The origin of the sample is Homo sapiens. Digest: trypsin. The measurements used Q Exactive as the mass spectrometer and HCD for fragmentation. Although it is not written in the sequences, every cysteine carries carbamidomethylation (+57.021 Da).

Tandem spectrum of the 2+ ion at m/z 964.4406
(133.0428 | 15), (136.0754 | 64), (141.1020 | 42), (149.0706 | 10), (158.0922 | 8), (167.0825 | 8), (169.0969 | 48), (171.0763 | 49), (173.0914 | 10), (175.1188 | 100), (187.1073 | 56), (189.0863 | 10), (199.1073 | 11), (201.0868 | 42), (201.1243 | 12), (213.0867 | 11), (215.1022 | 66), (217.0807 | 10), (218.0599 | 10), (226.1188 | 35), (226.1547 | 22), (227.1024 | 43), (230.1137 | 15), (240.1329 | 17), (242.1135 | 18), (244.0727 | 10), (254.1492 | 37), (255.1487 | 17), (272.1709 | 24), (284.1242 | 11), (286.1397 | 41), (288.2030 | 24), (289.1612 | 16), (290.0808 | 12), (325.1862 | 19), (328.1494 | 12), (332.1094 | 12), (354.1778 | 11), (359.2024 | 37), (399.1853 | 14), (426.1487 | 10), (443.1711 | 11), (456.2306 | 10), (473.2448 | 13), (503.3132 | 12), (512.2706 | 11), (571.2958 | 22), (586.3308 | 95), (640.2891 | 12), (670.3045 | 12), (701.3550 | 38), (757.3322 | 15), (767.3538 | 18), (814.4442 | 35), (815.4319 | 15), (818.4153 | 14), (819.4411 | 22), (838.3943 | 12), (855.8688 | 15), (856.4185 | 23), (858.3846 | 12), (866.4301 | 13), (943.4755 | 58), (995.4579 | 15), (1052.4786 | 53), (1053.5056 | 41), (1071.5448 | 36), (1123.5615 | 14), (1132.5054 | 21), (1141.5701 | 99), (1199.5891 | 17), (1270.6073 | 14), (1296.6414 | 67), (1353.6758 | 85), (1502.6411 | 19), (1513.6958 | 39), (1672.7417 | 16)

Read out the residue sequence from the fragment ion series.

A precursor at m/z 964.4406 with charge 2+ means a neutral mass of 1926.867 Da.

y series from the C-terminal end, starting value H2O + H+ (19.018):
y1 175.1188: +156.1010 = R
y2 272.1709: +97.0521 = P
y3 359.2024: +87.0315 = S
y4 473.2448: +114.0424 = N
y5 586.3308: +113.0860 = L/I
y6 701.3550: +115.0242 = D
y7 814.4442: +113.0892 = L/I
y8 943.4755: +129.0313 = E
y9 1071.5448: +128.0693 = Q
y10 1199.5891: +128.0443 = Q
y11 1296.6414: +97.0523 = P
y12 1353.6758: +57.0344 = G
y13 1513.6958: +160.0200 = C(+57.02)
Step from the final y ion to the whole peptide (MH+): 414.18 = a gap, left open

Reading the b ions from the N-terminus, with a proton (1.007) as the start:
b2 215.1022: +214.0949 = possibly D + V (order not shown)
b3 286.1397: +71.0375 = A

From b 286.1397, y 1513.6958 and the neutral mass: 129.05 = E

Combined: {214.0949}AECGPQQELDLNSPR. These steps give only the mass of each gap. Read L as L or I.

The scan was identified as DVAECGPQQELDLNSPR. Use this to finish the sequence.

DV weighs 214.095, for the gap of 214.0949.
Its calculated mass is 1926.874 Da, and the precursor gives 1926.867.

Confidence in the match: 99%
Identified fragments:
mz,ion
133.04,immonium C(cam)
158.09,y1-NH3
173.09,internal AE-CO
175.12,y1
187.11,a2
201.09,internal AE
215.10,b2
218.06,internal CG
226.12,internal PQ
255.15,y2-NH3
272.17,y2
286.14,b3
290.08,internal EC
354.18,internal PQQ
359.20,y3
443.17,internal CGPQ
473.24,y4
586.33,y5
701.36,y6
814.44,y7
943.48,y8
1071.54,y9
1199.59,y10
1296.64,y11
1353.68,y12
1513.70,y13